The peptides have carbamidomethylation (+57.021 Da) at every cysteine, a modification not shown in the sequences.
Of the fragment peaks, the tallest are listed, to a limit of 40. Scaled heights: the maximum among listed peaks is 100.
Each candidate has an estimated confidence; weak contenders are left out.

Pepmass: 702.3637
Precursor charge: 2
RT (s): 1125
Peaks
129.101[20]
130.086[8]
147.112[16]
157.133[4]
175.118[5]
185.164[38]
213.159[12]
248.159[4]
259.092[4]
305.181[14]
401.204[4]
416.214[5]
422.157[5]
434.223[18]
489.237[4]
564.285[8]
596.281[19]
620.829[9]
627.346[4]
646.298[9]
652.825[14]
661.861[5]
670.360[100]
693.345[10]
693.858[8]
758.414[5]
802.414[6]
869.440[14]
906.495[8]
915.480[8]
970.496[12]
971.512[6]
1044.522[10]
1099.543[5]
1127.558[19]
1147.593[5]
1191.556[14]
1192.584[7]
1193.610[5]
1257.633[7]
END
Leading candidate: VIM[+15.9949]EIRPDEGTK [firm, 99%]
Modified residues: oxidation on M3
Molecular formula: C59H102N16O21S
Theoretical neutral mass: 1402.7126 Da
Error: +0.2 ppm
Bonds covered: 10 of 11
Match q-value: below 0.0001
Organism: Caenorhabditis elegans
Measured neutral mass: 1402.713 Da
Order taken from the database: P7-D8
Annotation: y1 at 147.11; y2 at 248.16; y3 at 305.18; y4 at 434.22; y6 at 646.30; y7 at 802.41; y8 at 915.48; y9 at 1044.52; y10 at 1191.56; y10++ at 596.28; y11++ at 652.83; b2 at 213.16; b4 at 489.24; b6 at 758.41; b8 at 970.50; b9 at 1099.54; b11 at 1257.63; y1-H2O at 129.10; y1-NH3 at 130.09; y4-H2O at 416.21; y10-CH4SO at 1127.56; y10-CH4SO++ at 564.29; y11-CH4SO++ at 620.83; b8-CH4SO at 906.50; b11-CH4SO at 1193.61; a2 at 185.16; precursor-CH4SO++ at 670.36; precursor-H2O++ at 693.35; precursor-NH3++ at 693.86

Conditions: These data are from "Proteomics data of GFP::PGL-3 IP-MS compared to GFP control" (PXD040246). The sample comes from Caenorhabditis elegans. Conditions of this sample: material: embryos; treatment: heat stress (26 °C); extract: GFP-Trap immunoprecipitation. Enzyme: trypsin. Mass spectrometer Orbitrap Exploris 480, fragmentation HCD.